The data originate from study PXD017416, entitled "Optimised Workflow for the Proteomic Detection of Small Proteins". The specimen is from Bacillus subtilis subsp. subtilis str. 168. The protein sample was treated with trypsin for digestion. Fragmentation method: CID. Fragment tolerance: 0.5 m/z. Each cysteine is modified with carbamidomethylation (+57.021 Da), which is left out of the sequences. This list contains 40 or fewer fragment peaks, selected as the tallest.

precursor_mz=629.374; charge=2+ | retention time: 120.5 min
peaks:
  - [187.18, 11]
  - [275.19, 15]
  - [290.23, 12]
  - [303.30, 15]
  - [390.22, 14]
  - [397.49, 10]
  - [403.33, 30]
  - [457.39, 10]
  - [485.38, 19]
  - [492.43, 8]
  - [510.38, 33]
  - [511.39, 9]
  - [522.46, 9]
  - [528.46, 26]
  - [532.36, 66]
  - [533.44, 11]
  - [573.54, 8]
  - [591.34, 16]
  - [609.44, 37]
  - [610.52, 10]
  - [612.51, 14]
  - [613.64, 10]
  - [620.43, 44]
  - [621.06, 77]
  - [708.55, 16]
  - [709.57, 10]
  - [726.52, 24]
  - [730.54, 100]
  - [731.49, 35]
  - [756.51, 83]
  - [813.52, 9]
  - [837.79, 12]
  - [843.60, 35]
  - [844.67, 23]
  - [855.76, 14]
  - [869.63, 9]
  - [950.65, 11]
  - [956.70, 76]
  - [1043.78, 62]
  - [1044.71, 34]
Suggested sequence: TLSLLVVELDR
Estimated confidence: high
Modified residues: none; Molecular formula: C56H100N14O18; Theoretical neutral mass: 1256.7340 Da; Matched intensity: 69%; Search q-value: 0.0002; Source protein: Small ribosomal subunit protein bS1 homolog (ypfD, P38494); Location: 147-157; Taxon: Bacillus subtilis; Observed mass: 1256.733 Da; Residues the ladder does not order: T1-L2, D10-R11
Fragment ions: 187.18 a2 | 290.23 y2 | 397.49 b4-H2O | 403.33 y3 | 510.38 b5-H2O | 511.39 b5-H2O 13C | 522.46 y9²⁺ | 528.46 b5 | 532.36 y4 | 533.44 y4 13C | 609.44 b6-H2O | 610.52 b6-H2O 13C | 620.43 precursor-H2O²⁺ | 708.55 b7-H2O | 726.52 b7 | 730.54 y6 | 731.49 y6 13C | 843.60 y7 | 844.67 y7 13C | 855.76 b8 | 950.65 b9-H2O | 956.70 y8 | 1043.78 y9 | 1044.71 y9 13C